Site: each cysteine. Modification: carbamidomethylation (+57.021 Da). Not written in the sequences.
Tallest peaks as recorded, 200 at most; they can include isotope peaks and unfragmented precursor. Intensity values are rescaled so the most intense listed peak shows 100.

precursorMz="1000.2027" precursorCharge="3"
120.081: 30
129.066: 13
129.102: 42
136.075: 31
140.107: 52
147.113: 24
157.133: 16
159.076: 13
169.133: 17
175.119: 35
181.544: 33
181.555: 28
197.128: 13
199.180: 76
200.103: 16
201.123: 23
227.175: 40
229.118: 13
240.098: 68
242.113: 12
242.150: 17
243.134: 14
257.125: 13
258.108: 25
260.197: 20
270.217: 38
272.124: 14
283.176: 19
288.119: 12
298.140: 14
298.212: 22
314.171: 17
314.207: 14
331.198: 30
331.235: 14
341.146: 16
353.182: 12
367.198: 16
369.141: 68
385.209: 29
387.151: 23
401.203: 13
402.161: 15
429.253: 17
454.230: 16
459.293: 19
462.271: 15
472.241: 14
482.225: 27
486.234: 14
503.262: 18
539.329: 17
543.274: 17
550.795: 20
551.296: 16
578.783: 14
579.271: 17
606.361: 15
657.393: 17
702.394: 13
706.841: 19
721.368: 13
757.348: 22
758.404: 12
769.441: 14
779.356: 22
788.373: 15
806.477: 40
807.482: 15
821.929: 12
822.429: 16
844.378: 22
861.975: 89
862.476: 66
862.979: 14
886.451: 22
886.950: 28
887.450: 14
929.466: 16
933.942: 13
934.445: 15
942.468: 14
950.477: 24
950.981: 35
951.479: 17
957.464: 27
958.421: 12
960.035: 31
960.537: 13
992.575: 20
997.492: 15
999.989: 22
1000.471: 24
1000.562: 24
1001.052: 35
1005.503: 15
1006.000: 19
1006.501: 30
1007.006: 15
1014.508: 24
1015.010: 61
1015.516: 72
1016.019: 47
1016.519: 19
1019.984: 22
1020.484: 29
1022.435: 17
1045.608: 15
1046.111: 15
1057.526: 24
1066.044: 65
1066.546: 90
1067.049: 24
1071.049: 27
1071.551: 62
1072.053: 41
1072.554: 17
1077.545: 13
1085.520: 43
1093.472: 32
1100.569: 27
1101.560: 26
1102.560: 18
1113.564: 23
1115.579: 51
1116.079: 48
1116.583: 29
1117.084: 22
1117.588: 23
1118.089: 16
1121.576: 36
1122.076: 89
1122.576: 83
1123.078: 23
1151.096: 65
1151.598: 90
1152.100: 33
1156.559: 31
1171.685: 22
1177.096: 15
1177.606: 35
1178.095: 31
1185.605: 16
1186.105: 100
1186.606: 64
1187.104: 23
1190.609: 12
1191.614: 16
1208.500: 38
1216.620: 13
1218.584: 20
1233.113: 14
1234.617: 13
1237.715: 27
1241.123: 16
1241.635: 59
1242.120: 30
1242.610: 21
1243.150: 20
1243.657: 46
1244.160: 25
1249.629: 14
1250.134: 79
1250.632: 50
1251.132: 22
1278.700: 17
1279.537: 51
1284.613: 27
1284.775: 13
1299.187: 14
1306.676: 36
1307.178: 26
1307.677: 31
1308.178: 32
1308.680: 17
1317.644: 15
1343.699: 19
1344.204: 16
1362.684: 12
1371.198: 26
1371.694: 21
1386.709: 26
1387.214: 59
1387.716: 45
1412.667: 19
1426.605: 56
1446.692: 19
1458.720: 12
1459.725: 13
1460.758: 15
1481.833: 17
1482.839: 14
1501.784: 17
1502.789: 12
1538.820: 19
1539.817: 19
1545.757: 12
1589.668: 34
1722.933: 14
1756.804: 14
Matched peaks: 120.08 immonium F, 129.10 y1-H2O, 136.08 immonium Y, 147.11 y1, 199.18 a2, 227.18 b2, 260.20 y2, 314.21 b3, 331.24 y3, 459.29 y4, 606.36 y5, 769.44 b7, 806.48 y7, 807.48 y7 iso1, 992.58 y9, 1057.53 y19-NH3++, 1066.04 y19++, 1066.55 y19++ iso1, 1067.05 y19++ iso2, 1115.58 y20++, 1116.08 y20++ iso1, 1116.58 y20++ iso2, 1117.08 y20++ iso3, 1151.10 y21++, 1151.60 y21++ iso1, 1152.10 y21++ iso2, 1243.15 y22++, 1243.66 y22++ iso1, 1244.16 y22++ iso2, 1278.70 y12, 1386.71 y25++, 1387.21 y25++ iso1, 1387.72 y25++ iso2, 1538.82 y14, 1539.82 y14 iso1
Proposed peptide: LLSAEK[+56.0262]AVTGYRDPYTGQSVSLFQALK
Chance of being right: 0.40
Could also be: something else 0.60
Precursor neutral mass: 2997.586 Da

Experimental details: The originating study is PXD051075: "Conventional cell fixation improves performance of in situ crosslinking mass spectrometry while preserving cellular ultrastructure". Species in the dataset: Escherichia coli and Homo sapiens. Recorded for this sample: strain: A549; material: cells; treatment: no fixation; dose: 1 mM labeling reagent; time: 30 min labeling; medium: Ham's F-12K with 10% FBS. The peptides result from digestion with trypsin. Instrument = Orbitrap Eclipse; fragmentation = HCD.